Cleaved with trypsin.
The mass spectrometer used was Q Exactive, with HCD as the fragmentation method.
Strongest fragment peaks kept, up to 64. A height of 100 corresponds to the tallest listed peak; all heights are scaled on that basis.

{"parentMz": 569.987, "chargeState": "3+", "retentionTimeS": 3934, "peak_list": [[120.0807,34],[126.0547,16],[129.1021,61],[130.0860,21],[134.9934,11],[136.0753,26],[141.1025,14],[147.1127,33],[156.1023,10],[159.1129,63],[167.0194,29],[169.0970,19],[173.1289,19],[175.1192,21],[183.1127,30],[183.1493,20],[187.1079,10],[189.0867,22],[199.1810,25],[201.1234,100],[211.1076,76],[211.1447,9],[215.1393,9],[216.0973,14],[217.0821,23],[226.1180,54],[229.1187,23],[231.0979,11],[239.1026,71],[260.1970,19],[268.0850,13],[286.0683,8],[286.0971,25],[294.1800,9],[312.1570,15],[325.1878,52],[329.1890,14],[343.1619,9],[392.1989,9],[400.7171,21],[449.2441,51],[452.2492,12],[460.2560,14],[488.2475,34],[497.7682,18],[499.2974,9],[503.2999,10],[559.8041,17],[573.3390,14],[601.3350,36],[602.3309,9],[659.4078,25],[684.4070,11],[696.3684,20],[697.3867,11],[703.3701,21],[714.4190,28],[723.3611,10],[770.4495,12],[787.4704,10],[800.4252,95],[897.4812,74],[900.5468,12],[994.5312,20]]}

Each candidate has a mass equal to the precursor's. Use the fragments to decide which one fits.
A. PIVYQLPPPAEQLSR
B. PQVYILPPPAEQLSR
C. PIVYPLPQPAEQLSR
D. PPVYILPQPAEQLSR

B: PQVYILPPPAEQLSR. Matching the b and y ions to the spectrum gives 12 for A, 14 for B, 6 for C and 6 for D.

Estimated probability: 99%
Peak identities: 175.1192 y_1; 503.2999 y_4; 703.3701 y_6; 800.4252 y_7; 400.7171 y_7++; 897.4812 y_8; 449.2441 y_8++; 994.5312 y_9; 497.7682 y_9++; 226.1180 b_2; 325.1878 b_3; 488.2475 b_4; 601.3350 b_5; 714.4190 b_6; 392.1989 y_7-NH3++; 697.3867 b_6-NH3; 460.2560 a_4; 573.3390 a_5; 136.0753 Imm-Y